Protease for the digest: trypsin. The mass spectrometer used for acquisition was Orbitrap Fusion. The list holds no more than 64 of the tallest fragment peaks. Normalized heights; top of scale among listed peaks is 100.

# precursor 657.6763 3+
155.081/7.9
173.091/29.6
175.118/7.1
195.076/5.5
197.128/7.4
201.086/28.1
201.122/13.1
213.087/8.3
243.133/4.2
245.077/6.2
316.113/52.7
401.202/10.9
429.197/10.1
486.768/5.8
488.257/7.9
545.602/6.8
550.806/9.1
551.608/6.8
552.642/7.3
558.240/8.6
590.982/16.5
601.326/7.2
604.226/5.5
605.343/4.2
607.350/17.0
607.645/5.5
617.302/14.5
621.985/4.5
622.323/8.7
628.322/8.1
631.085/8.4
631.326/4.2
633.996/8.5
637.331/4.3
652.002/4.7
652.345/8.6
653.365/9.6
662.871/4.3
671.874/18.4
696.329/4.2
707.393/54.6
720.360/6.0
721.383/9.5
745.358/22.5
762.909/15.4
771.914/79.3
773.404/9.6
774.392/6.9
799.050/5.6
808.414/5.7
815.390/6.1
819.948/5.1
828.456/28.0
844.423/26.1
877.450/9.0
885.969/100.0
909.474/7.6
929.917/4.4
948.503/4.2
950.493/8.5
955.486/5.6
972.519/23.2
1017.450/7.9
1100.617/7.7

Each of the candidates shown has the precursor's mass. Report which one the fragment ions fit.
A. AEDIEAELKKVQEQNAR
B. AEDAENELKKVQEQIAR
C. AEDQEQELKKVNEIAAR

The peptide is AEDIEAELKKVQEQNAR (A).

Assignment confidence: 0.99
Ion assignments: 173.09: a2 | 175.12: y1 | 201.09: b2 | 243.13: internal-IE | 245.08: internal-ED | 316.11: b3 | 401.20: a4 | 429.20: b4 | 486.77: y8++ | 488.26: y4 | 550.81: y9++ | 552.64: y14+++ | 558.24: b5 | 590.98: y15+++ | 607.35: y10++ | 617.30: y5 | 634.00: y16+++ | 652.00: parent-NH3+++ | 662.87: y11-H2O++ | 671.87: y11++ | 707.39: y12++ | 745.36: y6 | 762.91: y13-H2O++ | 771.91: y13++ | 819.95: y14-NH3++ | 828.46: y14++ | 844.42: y7 | 877.45: y15-NH3++ | 885.97: y15++ | 950.49: y16++ | 955.49: y8-NH3 | 972.52: y8 | 1100.62: y9